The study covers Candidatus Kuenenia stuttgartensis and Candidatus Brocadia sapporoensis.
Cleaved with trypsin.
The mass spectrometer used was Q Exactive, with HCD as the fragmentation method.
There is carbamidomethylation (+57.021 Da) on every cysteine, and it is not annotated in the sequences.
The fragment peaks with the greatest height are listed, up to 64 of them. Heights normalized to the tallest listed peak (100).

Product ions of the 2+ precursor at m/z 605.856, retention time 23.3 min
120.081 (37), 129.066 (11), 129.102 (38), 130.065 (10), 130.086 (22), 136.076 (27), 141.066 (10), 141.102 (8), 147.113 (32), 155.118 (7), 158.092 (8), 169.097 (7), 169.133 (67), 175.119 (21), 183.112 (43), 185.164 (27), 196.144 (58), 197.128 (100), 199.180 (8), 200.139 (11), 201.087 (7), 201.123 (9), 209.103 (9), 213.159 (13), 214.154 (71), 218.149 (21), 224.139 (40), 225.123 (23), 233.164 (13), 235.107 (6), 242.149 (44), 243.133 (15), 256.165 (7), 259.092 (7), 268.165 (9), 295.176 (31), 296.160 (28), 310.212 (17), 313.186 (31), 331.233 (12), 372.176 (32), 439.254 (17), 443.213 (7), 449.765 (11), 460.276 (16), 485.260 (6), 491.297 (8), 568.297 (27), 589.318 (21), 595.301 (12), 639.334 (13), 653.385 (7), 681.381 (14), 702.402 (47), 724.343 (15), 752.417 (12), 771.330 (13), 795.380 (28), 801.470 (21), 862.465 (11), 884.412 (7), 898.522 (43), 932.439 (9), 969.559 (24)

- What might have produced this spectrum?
    QLAPVIEELAK, 0.99

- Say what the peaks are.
  129.102 -> y1-H2O, 130.086 -> y1-NH3, 141.102 -> int AP-CO, 147.113 -> y1, 169.097 -> int AP, 169.133 -> int PV-CO, 185.164 -> int VI-CO, 197.128 -> int PV, 200.139 -> y2-H2O, 201.123 -> y2-NH3, 213.159 -> int VI, 214.154 -> a2, 218.149 -> y2, 224.139 -> b2-H2O, 225.123 -> b2-NH3, 242.149 -> b2, 243.133 -> int IE, 259.092 -> int EE, 268.165 -> int APV, 295.176 -> b3-H2O, 296.160 -> b3-NH3, 310.212 -> int PVI, 313.186 -> b3, 331.233 -> y3, 372.176 -> int IEE, 439.254 -> int PVIE, 443.213 -> int EELA, 449.765 -> y8^2+, 460.276 -> y4, 485.260 -> int IEEL, 491.297 -> b5-H2O, 568.297 -> int PVIEE, 589.318 -> y5, 681.381 -> int PVIEEL, 702.402 -> y6, 801.470 -> y7, 862.465 -> b8-H2O, 898.522 -> y8, 969.559 -> y9

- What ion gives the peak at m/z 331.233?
  mz=331.233; ion=y3; description=the last 3 residues (LAK), charge 1+